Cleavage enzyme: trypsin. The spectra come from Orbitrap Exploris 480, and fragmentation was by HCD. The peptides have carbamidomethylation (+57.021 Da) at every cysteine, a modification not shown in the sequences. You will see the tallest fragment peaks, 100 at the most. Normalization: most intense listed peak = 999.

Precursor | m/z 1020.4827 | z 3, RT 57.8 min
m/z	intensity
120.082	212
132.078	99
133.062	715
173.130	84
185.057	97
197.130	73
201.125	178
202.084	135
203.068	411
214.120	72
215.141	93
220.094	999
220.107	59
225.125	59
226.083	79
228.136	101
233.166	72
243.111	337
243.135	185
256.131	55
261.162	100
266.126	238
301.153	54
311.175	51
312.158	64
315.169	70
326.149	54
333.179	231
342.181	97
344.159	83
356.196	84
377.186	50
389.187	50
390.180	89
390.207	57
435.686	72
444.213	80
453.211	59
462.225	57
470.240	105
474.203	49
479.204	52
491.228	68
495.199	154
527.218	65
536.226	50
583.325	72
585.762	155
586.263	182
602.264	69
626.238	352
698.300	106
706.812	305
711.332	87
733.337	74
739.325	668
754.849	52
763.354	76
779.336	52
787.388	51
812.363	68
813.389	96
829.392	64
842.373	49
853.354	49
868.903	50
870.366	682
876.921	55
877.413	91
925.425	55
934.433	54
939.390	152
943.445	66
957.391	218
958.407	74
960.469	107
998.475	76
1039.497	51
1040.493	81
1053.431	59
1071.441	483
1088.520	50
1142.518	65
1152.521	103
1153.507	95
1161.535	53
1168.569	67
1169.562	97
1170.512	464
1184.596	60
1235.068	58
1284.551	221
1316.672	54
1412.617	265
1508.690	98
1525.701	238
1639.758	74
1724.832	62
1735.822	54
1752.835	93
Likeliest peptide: HQNDMLMSNVNQINLNQTNQFLELSN (0.99)
Monoisotopic mass: 3058.4237 Da
Mass error: +0.9 ppm
Share of listed intensity explained: 80%
Bonds covered: 17 of 25
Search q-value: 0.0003
Matched peaks:
- 220.094: y2
- 133.062: y1
- 870.366: b7
- 739.325: b6
- 1071.441: b9
- 1170.512: b10
- 203.068: y2-NH3
- 626.238: b5
- 243.111: int. QN
- 706.812: b12 2+
- 1412.617: b12
- 1525.701: b13
- 266.126: b2
- 333.179: y3
- 1284.551: b11
- 957.391: b8
- 120.082: immonium F
- 243.135: int. LE
- 586.263: b10 2+ 13C
- 201.125: int. LS
- 585.762: b10 2+
- 495.199: b4
- 939.390: b8-H2O
- 202.084: y2-H2O
- 698.300: b12-NH3 2+
- 470.240: int. NQIN
- 228.136: int. IN
- 261.162: int. FL
- 342.181: int. VNQ
- 215.141: int. LE-CO
- 1752.835: b15
- 390.180: int. NQF
- 711.332: a6
- 356.196: int. NQI
- 173.130: int. LS-CO
- 344.159: int. NQT
- 444.213: y4-H2O
- 763.354: b13 2+
- 1639.758: b14
- 233.166: int. FL-CO
- 214.120: int. NV
- 435.686: b7 2+
- 315.169: y3-H2O
- 491.228: int. TNQF
- 1142.518: a10
- 527.218: b9-H2O 2+
- 1724.832: a15
- 1053.431: b9-H2O
- 225.125: int. LE-H2O
- 390.207: int. FLE
- 462.225: y4
- 876.921: b15 2+
- 925.425: b16-NH3 2+
- 326.149: int. NQT-H2O
- 301.153: int. SNV
- 479.204: b8 2+
- 1039.497: b18-H2O 2+
- 536.226: b9 2+
- 842.373: a7
- 474.203: int. NDML